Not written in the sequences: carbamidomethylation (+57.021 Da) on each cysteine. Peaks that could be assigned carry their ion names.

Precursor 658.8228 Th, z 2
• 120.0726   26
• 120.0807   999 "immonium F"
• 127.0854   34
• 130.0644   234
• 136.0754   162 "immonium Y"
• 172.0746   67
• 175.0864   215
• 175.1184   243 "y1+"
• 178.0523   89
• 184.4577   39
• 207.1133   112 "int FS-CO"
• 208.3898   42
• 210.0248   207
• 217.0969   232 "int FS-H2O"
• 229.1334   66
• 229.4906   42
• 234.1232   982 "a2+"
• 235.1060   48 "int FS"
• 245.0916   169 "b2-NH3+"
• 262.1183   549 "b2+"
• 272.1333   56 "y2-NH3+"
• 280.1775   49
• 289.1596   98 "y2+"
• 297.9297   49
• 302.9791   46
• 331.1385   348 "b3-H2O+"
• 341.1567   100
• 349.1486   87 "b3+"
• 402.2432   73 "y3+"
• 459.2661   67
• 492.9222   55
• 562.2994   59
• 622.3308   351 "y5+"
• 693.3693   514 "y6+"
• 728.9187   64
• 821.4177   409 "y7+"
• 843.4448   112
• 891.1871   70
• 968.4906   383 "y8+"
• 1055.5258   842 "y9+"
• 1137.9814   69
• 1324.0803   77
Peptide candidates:
#1 NFSFQAGYINR, 0.99
Modifications: none; Formula: C60H85N17O17; Theoretical neutral mass: 1315.6309 Da; Error: +0.1 ppm; Intensity explained: 78%; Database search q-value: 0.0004; Observed mass: 1315.631 Da; Residues the ladder does not order: N1-F2, G7-Y8

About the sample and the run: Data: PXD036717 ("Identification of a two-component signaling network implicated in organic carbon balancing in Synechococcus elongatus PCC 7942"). organism=Synechococcus elongatus PCC 7942 = FACHB-805. Experimental condition: strain: PCC 7942; material: cells; genotype: sucrose export strain (CscB-SPS); extract: streptavidin-enriched biotinylated proteins; comparison: ManS-APEX2 bait versus parent strain without fusion. Protein cleavage by trypsin. Instrument of acquisition: Q Exactive. Processing: isotope clusters collapsed and converted to charge 1; other peaks left as measured.